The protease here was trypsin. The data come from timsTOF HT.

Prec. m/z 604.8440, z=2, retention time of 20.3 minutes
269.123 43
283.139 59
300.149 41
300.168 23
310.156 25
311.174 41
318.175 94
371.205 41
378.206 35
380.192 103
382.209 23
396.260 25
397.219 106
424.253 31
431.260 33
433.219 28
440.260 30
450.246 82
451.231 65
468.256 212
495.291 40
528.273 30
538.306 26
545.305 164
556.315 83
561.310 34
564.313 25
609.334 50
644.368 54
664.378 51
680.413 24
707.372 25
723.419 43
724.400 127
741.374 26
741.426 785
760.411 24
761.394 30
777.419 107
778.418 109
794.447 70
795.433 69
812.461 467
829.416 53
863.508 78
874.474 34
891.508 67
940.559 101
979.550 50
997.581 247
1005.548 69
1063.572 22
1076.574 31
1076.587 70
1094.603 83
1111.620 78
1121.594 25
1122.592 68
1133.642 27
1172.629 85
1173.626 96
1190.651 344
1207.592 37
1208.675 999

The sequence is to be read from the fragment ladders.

The neutral mass is 1207.673 Da for the 2+ precursor at m/z 604.8440.

The y series goes from the C-terminus, and its starting value is water plus a proton (19.018):
y? 318.175: +299.157 = a gap consistent with L/I + W
y? 431.260: +113.085 = L/I
y? 545.305: +114.045 = N
y? 644.368: +99.063 = V
y? 741.426: +97.058 = P
y? 812.461: +71.035 = A
y? 940.559: +128.098 = K
y? 997.581: +57.022 = G
y? 1111.620: +114.039 = N
Last y ion to MH+: 97.06 = P

For the b series, read from the N-terminus and start from a proton (1.007):
b? 269.123: +268.116 = a gap consistent with H + M
b? 397.219: +128.096 = K
b? 468.256: +71.037 = A
b? 664.378: +196.122 = a gap consistent with P + V
b? 778.418: +114.040 = N
b? 891.508: +113.090 = L/I
b? 1005.548: +114.040 = N
The gap from the last b ion to the whole peptide (MH+, less water) is 185.12, which corresponds to a gap consistent with G + K

Result: PNGKAPVNLN[gap 185.12], incomplete where a mass is shown. Read L as L or I.

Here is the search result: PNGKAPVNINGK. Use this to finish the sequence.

GK weighs 185.116, for the gap of 185.12.
Whole peptide: calculated 1207.667 Da, measured 1207.673.

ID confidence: 0.99
Marked peaks: p = 1208.68, y7 = 741.43, y8 = 812.46, y10 = 997.58, b5 = 468.26, y5 = 545.31, y7-NH3 = 724.40, b8 = 778.42, b4 = 397.22, b4-NH3 = 380.19, y9 = 940.56, y3 = 318.18, y11-NH3 = 1094.60, y11++ = 556.32, b5-H2O = 450.25, a9 = 863.51, y11 = 1111.62, y8-NH3 = 795.43, b10 = 1005.55, b9 = 891.51, b5-NH3 = 451.23, y6 = 644.37, b7 = 664.38, b3 = 269.12, int PVN = 311.17, int NGKA = 371.21, b9-NH3 = 874.47, y4 = 431.26, int PVNI = 424.25, b8-NH3 = 761.39, y5-NH3 = 528.27, a5 = 440.26, int KAPV = 396.26, b8-H2O = 760.41, int APVN = 382.21, y3-H2O = 300.17